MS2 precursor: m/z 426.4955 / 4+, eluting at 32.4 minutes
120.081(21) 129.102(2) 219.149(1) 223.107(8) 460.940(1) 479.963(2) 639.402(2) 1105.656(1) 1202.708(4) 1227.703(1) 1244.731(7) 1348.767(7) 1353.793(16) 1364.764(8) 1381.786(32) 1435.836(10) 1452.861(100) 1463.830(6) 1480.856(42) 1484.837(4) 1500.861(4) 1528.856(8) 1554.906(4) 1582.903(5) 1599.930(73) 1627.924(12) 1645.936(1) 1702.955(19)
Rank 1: RQVVRSSKFRHVFG
Reliability: 90%
Next best: n/a
Chemical formula: C76H123N27O18
Cleavages seen: 5 of 13
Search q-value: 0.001
Protein: Coronin-1A (CORO1A, P31146)
Protein's organism: Homo sapiens
Assignments: 120.081 [imm(F)] | 223.107 [y2] | 639.402 [b5] | 1227.703 [b10-NH3] | 1244.731 [b10] | 1353.793 [a11] | 1364.764 [b11-NH3] | 1381.786 [b11] | 1452.861 [a12] | 1463.830 [b12-NH3] | 1480.856 [b12] | 1528.856 [y13-H2O] | 1599.930 [a13] | 1627.924 [b13] | 1702.955 [parent]

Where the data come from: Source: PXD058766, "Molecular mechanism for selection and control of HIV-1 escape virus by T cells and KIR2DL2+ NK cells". Species in the dataset: Homo sapiens and Human immunodeficiency virus 1. Recorded for this sample: strain: CD4.221-C*12:02; material: B lymphoblastoid cells; treatment: HIV-1 NL4-3 infection; genotype: virus wild type; time: 3 days post infection; extract: HLA class I peptides (W6/32 immunoprecipitation); fraction: odd fraction pool. The peptides were not produced by a protease digestion step. Acquisition was done on Q Exactive HF.